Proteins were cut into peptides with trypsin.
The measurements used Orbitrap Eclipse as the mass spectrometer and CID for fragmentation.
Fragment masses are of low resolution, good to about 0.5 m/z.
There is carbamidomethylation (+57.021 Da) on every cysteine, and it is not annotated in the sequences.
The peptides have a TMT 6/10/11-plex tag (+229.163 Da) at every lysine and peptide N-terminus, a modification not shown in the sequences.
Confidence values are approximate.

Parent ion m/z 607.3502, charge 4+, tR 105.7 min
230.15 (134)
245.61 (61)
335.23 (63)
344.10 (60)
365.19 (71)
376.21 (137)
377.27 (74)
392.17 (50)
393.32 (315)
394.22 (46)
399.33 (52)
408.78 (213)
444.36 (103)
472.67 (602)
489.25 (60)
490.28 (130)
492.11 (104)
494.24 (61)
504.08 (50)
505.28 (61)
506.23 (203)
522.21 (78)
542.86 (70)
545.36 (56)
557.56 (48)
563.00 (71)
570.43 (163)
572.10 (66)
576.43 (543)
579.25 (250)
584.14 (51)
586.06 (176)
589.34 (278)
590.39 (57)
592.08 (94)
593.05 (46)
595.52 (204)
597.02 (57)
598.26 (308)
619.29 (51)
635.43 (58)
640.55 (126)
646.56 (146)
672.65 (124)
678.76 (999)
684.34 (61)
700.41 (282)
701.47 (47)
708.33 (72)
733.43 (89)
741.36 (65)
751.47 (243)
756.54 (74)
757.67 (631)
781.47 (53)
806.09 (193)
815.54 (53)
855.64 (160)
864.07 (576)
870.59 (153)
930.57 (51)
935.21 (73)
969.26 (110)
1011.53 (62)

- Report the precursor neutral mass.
  The neutral mass is 2425.372 Da, from (m/z − 1.00728) × 4.

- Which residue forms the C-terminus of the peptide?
  The residue is arginine (R).

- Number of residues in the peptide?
  A total of 16 residues.

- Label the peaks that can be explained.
  a1 = 365.19, b1 = 393.32, b1 isotope = 394.22, y6^2+ = 408.78, y9^3+ = 472.67, b2 = 490.28, y12^3+ = 576.43, y14^3+ = 646.56, y15^3+ = 678.76, b4 = 700.41, b4 isotope = 701.47, y9^2+ = 708.33, b9^2+ = 741.36, b15^3+ = 751.47, b10^2+ = 806.09, y11^2+ = 815.54, y12^2+ = 864.07, b11^2+ = 870.59, b12^2+ = 935.21, y14^2+ = 969.26, b7 = 1011.53

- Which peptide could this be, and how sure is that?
  YPPLPVDKLEEEINRR
ID confidence: 0.99
Other possibilities: n/a

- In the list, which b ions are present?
  b1, b2, b4, b7, b9, b10, b11, b12 and b15.

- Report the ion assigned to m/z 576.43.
  m/z 576.43 represents y12^3+, namely the last 12 residues (PVDKLEEEINRR), charge 3+.